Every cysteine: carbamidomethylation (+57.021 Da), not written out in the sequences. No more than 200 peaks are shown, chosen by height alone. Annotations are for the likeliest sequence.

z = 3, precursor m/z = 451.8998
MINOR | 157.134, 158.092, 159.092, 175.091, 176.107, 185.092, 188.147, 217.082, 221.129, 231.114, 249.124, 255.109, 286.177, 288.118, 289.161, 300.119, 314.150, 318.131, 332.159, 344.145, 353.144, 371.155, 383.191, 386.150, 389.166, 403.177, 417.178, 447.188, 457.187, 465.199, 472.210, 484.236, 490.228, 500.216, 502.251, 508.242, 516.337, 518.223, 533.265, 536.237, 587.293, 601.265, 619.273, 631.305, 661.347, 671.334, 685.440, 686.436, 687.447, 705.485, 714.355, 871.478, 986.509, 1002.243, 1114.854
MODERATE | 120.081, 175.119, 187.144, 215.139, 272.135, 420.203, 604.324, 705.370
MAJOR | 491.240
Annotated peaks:
175.119 → y1+ +R
289.161 → y2+ +N
420.203 → y3+ +M
491.240 → y4+ +A
604.324 → y5+ +L
705.370 → y6+ +T
249.124 → b2+ +FT
465.199 → b4+ +TD
536.237 → b5+ +A
158.092 → y1-NH3+
272.135 → y2-NH3+
403.177 → y3-NH3+
587.293 → y5-NH3+
871.478 → y8-H2O+
986.509 → y9-H2O+
231.114 → b2-H2O+
332.159 → b3-H2O+
447.188 → b4-H2O+
518.223 → b5-H2O+
631.305 → b6-H2O+
221.129 → a2+
508.242 → a5+
187.144 → internal IT-CO
215.139 → internal IT
217.082 → internal TD
286.177 → internal AIT
288.118 → internal TDA
300.119 → internal TTD-H2O
318.131 → internal TTD
389.166 → internal TTDA
120.081 → F immonium
188.147 → internal IT-CO iso1
Proposed sequence: FTTDAITLAMNR
Probability correct: 0.99
Mods: none
Chemical formula: C58H96N16O19S
Calculated monoisotopic mass: 1352.6758 Da
Error: +1.3 ppm
Bonds covered: 9 of 11
Taxon: Mus musculus
Observed mass: 1352.678 Da

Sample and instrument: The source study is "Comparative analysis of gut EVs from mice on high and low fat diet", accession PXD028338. The analysed material came from Mus musculus. Proteins were digested with trypsin. Spectrometer: Q Exactive HF.